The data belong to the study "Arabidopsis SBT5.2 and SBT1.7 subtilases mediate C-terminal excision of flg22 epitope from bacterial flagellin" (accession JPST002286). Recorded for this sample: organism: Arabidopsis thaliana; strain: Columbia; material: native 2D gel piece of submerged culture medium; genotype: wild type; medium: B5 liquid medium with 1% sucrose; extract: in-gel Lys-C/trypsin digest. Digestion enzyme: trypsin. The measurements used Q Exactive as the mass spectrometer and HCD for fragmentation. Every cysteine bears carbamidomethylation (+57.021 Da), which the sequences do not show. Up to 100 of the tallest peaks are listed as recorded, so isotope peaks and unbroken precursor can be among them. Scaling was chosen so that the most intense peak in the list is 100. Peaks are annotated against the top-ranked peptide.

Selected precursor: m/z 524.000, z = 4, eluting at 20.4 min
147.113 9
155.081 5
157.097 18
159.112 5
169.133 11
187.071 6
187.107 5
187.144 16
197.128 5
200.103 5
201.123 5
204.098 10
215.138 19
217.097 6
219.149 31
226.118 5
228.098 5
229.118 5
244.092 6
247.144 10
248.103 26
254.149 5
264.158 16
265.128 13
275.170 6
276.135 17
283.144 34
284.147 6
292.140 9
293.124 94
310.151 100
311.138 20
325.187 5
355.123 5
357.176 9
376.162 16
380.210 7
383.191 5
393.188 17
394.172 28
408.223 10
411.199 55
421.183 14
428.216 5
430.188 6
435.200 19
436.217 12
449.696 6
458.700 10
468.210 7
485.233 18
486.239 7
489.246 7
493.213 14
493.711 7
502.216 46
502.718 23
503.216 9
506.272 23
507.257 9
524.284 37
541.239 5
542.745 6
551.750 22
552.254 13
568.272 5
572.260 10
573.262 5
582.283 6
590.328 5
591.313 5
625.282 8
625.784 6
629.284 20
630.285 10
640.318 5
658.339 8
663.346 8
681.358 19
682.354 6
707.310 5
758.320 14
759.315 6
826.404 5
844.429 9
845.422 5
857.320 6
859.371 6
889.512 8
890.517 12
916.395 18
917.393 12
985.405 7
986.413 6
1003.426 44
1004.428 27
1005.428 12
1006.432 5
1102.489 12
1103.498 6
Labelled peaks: 502.22 y9(2+); 1003.43 y9; 1004.43 y9 13C; 502.72 y9(2+) 13C; 551.75 y10(2+); 629.28 y5; 435.20 y3; 681.36 b7; 916.40 y8; 485.23 b5; 421.18 y7-H2O(2+); 493.21 y9-H2O(2+); 758.32 y6; 552.25 y10(2+) 13C; 1102.49 y10; 917.39 y8 13C; 1005.43 y9 13C2; 572.26 y4; 458.70 y8(2+); 630.29 y5 13C; 503.22 y9(2+) 13C2; 507.26 int. PVYF; 357.18 b3; 147.11 y1; 844.43 b8; 625.28 y11(2+); 663.35 b7-H2O; 493.71 y9-H2O(2+) 13C; 468.21 b5-NH3; 486.24 b5 13C; 985.41 y9-H2O; 625.78 y11(2+) 13C; 430.19 y7(2+); 275.17 y2; 449.70 y8-H2O(2+); 986.41 y9-H2O 13C; 582.28 b6; 1103.50 y10 13C; 859.37 y7; 542.75 y10-H2O(2+); 573.26 y4 13C; 229.12 b2; 325.19 int. AGPV; 201.12 a2; 1006.43 y9 13C3; 254.15 int. GPV; 226.12 int. AGP; 826.40 b8-H2O; 428.22 b4
Interpretation: LDQAGPVYFVSGTEGHCQK
ID confidence: high, 99%
Competing matches: none found
Chemical formula: C91H137N25O30S; Theoretical neutral mass: 2091.9684 Da; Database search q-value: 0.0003; Measured neutral mass: 2091.971 Da; Order taken from the database: L1-D2